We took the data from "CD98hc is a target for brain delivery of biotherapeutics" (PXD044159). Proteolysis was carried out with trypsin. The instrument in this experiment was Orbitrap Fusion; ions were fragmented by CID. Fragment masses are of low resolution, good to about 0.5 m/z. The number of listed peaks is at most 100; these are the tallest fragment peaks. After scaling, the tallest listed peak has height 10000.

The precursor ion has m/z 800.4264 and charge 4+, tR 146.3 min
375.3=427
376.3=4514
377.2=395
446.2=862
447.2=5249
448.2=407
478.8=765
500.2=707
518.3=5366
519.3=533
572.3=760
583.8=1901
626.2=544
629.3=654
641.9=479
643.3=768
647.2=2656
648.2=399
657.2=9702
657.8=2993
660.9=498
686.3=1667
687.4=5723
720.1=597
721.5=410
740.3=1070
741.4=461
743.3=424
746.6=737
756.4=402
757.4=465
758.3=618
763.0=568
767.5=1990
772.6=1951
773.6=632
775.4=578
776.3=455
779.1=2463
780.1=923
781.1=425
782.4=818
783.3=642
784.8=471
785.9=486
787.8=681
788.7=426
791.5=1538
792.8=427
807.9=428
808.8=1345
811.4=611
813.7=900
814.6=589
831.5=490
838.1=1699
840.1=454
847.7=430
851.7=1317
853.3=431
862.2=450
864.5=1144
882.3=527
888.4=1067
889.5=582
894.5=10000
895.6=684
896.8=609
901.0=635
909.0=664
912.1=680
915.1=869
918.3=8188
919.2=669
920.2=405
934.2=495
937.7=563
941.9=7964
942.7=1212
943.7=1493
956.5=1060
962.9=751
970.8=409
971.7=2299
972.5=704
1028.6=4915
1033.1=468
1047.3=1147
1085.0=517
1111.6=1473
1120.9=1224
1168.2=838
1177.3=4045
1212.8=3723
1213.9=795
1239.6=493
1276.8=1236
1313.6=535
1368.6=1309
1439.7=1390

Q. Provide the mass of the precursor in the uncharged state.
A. The neutral mass is 3197.676 Da, from (m/z − 1.00728) × 4.

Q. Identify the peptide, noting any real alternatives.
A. [+229.1629]-HDPTFEPLFPSETTLNPSLAQEAAK[+229.1629] (99%)

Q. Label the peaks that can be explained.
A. 376.3 is y1 | 447.2 is y2 | 518.3 is y3 | 647.2 is y4 | 775.4 is y5 | 851.7 is y14^2+ | 943.7 is y16^2+ | 956.5 is b6 | 583.8 is b8^2+ | 1313.6 is b9 | 657.2 is b9^2+ | 813.7 is b12^2+ | 864.5 is b13^2+ | 915.1 is b14^2+ | 971.7 is b15^2+ | 1028.6 is b16^2+ | 1120.9 is b18^2+ | 1177.3 is b19^2+ | 1212.8 is b20^2+ | 1276.8 is b21^2+ | 757.4 is y5-18 | 1111.6 is b18-18^2+ | 1168.2 is b19-18^2+ | 377.2 is y1 13C | 448.2 is y2 13C | 519.3 is y3 13C | 648.2 is y4 13C

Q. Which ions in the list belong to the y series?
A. y1, y2, y3, y4, y5, y14 and y16.

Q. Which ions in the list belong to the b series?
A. b6, b8, b9, b12, b13, b14, b15, b16, b18, b19, b20 and b21.

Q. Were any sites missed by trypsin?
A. No missed sites.